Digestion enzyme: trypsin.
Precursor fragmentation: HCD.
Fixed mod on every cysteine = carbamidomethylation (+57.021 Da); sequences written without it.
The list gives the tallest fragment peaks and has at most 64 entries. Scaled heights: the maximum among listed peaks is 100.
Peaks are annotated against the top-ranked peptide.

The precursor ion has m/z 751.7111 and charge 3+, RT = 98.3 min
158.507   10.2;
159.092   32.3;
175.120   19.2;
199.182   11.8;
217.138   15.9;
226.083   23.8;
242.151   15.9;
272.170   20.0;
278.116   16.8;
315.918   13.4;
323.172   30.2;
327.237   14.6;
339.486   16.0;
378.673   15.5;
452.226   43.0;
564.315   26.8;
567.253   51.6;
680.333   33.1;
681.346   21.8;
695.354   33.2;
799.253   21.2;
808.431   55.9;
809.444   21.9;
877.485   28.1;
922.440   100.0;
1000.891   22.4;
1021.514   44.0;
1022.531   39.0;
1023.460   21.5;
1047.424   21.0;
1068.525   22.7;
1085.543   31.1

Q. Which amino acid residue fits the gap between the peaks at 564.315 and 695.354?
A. Gap: 131.039 | Match: methionine (M) | Residue mass: 131.040

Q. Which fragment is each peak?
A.
- 175.120: y1
- 242.151: internal-LQ
- 278.116: internal-YN
- 323.172: b4
- 452.226: y3
- 564.315: b6
- 567.253: y4
- 680.333: y5
- 695.354: b7
- 808.431: b8
- 922.440: y7
- 1021.514: y8
- 1068.525: b10-NH3
- 1085.543: b10

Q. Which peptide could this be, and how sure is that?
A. PGPALQMIYNFVNQLDYNR
Probability correct: 99%
Not ruled out: none found

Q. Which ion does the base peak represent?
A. What appears at m/z 922.440 is y7, namely the last 7 residues (NQLDYNR), charge 1+.

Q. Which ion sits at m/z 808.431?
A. The peak at m/z 808.431 is assigned to b8, which represents the first 8 residues (PGPALQMI), charge 1+.

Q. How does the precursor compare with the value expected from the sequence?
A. Referenced to the computed m/z of 751.7089, the error is +2.9 ppm.

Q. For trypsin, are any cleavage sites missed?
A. It has none.